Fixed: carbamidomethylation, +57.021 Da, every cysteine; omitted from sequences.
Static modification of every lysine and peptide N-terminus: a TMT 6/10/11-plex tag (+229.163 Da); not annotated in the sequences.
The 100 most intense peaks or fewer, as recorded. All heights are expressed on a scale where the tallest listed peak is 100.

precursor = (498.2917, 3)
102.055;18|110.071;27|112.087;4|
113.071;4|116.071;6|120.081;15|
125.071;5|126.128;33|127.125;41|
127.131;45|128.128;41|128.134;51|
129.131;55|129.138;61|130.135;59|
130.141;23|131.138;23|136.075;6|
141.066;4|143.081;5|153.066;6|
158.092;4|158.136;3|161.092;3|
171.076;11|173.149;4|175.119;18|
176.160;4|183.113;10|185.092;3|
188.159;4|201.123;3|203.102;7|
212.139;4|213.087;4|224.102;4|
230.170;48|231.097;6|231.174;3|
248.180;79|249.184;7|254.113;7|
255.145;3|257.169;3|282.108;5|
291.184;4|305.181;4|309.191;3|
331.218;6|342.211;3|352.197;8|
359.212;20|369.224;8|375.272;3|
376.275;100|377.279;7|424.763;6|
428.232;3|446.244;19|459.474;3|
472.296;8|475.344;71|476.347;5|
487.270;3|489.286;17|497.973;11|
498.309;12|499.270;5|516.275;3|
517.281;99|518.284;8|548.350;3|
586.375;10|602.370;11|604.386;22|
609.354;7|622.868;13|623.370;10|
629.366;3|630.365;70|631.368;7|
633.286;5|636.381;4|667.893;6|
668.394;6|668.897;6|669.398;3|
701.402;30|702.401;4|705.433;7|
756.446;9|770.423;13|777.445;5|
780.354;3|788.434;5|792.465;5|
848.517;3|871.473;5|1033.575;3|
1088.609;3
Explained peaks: 376.275 [y1]; 475.344 [y2]; 604.386 [y3]; 705.433 [y4]; 792.465 [y5]; 359.212 [b1]; 446.244 [b2]; 517.281 [b3]; 630.365 [b4]; 701.402 [b5]; 788.434 [b6]; 586.375 [y3-18]; 428.232 [b2-18]; 770.423 [b6-18]; 871.473 [b7-18]; 331.218 [a1]; 489.286 [a3]; 602.370 [a4]; 203.102 [int. TE-28]; 213.087 [int. TE-18]; 231.097 [int. TE]; 102.055 [imm(E)]; 230.170 [whole tag]; 126.128 [reporter]; 127.125 [reporter]; 127.131 [reporter]; 128.128 [reporter]; 128.134 [reporter]; 129.131 [reporter]; 129.138 [reporter]; 130.135 [reporter]; 130.141 [reporter]; 131.138 [reporter]; 231.174 [whole tag isotope]; 377.279 [y1 isotope]; 476.347 [y2 isotope]; 518.284 [b3 isotope]; 631.368 [b4 isotope]; 702.401 [b5 isotope]
Possible identities:
1. ESAIASTEVK: 0.99
Error: -1.2 ppm; Explained intensity: 71%; Backbone bonds with an ion: 9 of 9; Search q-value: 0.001; Species: Mus musculus; Measured neutral mass: 1491.853 Da; Stretches of unproven order: none

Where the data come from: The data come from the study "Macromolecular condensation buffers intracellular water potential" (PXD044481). Derived from Mus musculus. The sample: material: primary lung fibroblasts; tmt channels: control, hypoosmotic, hyperosmotic, low temperature, high temperature (duplicates) mixed in one run. Protease for the digest: trypsin. Instrument = Q Exactive; fragmentation = HCD.